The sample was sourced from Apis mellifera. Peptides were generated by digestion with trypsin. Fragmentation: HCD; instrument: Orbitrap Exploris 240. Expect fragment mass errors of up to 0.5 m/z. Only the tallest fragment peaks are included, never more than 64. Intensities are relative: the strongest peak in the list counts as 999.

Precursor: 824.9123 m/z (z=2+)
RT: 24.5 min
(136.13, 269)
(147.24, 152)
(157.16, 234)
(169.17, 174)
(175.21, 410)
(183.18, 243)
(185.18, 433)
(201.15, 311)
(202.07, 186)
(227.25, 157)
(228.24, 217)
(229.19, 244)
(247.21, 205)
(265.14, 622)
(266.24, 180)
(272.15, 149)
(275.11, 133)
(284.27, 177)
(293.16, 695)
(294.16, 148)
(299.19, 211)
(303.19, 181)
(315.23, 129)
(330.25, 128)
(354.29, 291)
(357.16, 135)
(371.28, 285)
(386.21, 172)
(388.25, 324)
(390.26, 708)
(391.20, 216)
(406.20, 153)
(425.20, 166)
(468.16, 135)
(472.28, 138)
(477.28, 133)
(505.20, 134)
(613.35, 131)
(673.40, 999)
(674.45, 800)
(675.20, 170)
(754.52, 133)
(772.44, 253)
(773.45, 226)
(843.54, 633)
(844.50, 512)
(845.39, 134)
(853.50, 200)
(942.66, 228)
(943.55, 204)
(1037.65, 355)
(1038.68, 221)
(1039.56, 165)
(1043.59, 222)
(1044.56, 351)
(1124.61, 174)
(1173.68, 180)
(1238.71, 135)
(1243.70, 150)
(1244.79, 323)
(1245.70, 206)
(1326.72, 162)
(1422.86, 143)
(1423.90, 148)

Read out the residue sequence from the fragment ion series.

For precursor m/z 824.9123 and charge 2+: neutral mass 1647.810 Da.

y ions, from the C-terminus, starting at water plus a proton (19.018):
y1 175.21: +156.19 = R
y2 303.19: +127.98 = K/Q
y3 390.26: +87.07 = S
y4 505.20: +114.94 = D
y6 673.40: +168.20 = maybe A + P; order not shown
y7 772.44: +99.04 = V
y8 843.54: +71.10 = A
y9 942.66: +99.12 = V
y10 1043.59: +100.93 = T
y12 1243.70: +200.11 = maybe A + E, or C + P, or L/I + S, or T + V; order not shown
Whole peptide (MH+) minus the last y ion: 405.12 = unidentified residues

b ladder (N-terminus first), start = proton (1.007):
b2 293.16: +292.15 = maybe E + Y; order not shown
b3 406.20: +113.04 = L/I
b4 477.28: +71.08 = A

Given the precursor mass, the b ion at 477.28 and the y ion at 1043.59 break bonds that are 128.95 apart: E

From these steps alone: [292.15]LAETVAV[168.20]DS(K/Q)R. Leu and Ile weigh the same, so both are written L.

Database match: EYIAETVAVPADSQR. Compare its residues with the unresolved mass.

292.15 = EY (calculated 292.106)
168.20 = PA (calculated 168.090)
The peptide's calculated mass is 1647.810 Da.

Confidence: very strong
Annotation: 673.40 y6, 390.26 y3, 293.16 b2, 843.54 y8, 265.14 a2, 175.21 y1, 388.25 b3-H2O, 136.13 immonium Y, 772.44 y7, 157.16 y1-H2O, 942.66 y9, 1043.59 y10, 391.20 y3 iso1, 303.19 y2, 406.20 b3, 1243.70 y12, 505.20 y4, 275.11 b2-H2O, 477.28 b4